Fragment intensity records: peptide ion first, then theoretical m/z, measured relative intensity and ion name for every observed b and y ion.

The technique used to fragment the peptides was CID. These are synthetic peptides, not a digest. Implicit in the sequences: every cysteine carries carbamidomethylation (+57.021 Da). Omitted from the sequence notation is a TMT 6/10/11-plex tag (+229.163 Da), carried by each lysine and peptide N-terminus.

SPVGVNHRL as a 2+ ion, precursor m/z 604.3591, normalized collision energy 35
mz:539.30 ab:999 [y4+]
mz:891.52 ab:909 [y8+]
mz:317.20 ab:500 [b1+]
mz:783.46 ab:200 [b6+]
mz:695.39 ab:140 [y6+]
mz:669.41 ab:120 [b5+]
mz:513.32 ab:110 [b3+]
mz:446.26 ab:90 [y8++]
mz:920.52 ab:90 [b7+]
mz:425.26 ab:70 [y3+]
mz:460.76 ab:70 [b7++]
mz:570.34 ab:70 [b4+]
mz:288.20 ab:30 [y2+]
mz:794.46 ab:30 [y7+]
mz:638.37 ab:20 [y5+]
mz:348.20 ab:10 [y6++]

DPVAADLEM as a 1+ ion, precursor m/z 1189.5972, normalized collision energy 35
mz:798.42 ab:999 [b6+]
mz:1040.55 ab:689 [b8+]
mz:911.50 ab:360 [b7+]
mz:612.36 ab:190 [b4+]
mz:683.39 ab:170 [b5+]
mz:845.41 ab:170 [y8+]
mz:541.32 ab:140 [b3+]
mz:345.20 ab:80 [b1+]
mz:442.25 ab:30 [b2+]

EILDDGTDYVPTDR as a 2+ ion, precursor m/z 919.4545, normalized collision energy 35
mz:1023.47 ab:999 [y9+]
mz:815.43 ab:968 [b5+]
mz:750.38 ab:877 [y6+]
mz:700.41 ab:714 [b4+]
mz:1088.53 ab:652 [b8+]
mz:1138.50 ab:489 [y10+]
mz:1350.66 ab:347 [b10+]
mz:472.30 ab:265 [b2+]
mz:488.25 ab:255 [y4+]
mz:359.21 ab:214 [b1+]
mz:1251.59 ab:214 [b9+]
mz:1253.53 ab:204 [y11+]
mz:1663.79 ab:194 [b13+]
mz:585.38 ab:184 [b3+]
mz:1366.61 ab:153 [y12+]
mz:865.41 ab:112 [y7+]
mz:587.31 ab:102 [y5+]
mz:1479.70 ab:102 [y13+]
mz:872.46 ab:51 [b6+]
mz:683.81 ab:31 [y12++]
mz:966.45 ab:31 [y8+]
mz:973.50 ab:31 [b7+]
mz:290.15 ab:20 [y2+]
mz:569.75 ab:20 [y10++]
mz:740.35 ab:10 [y13++]

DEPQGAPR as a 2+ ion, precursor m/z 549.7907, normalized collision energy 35
mz:625.34 ab:999 [y6+]
mz:474.24 ab:759 [b2+]
mz:827.41 ab:599 [b6+]
mz:345.20 ab:519 [b1+]
mz:754.38 ab:460 [y7+]
mz:756.37 ab:210 [b5+]
mz:528.29 ab:130 [y5+]
mz:699.35 ab:100 [b4+]
mz:272.17 ab:70 [y2+]
mz:400.23 ab:60 [y4+]
mz:924.46 ab:60 [b7+]
mz:175.12 ab:40 [y1+]
mz:343.21 ab:30 [y3+]
mz:571.29 ab:20 [b3+]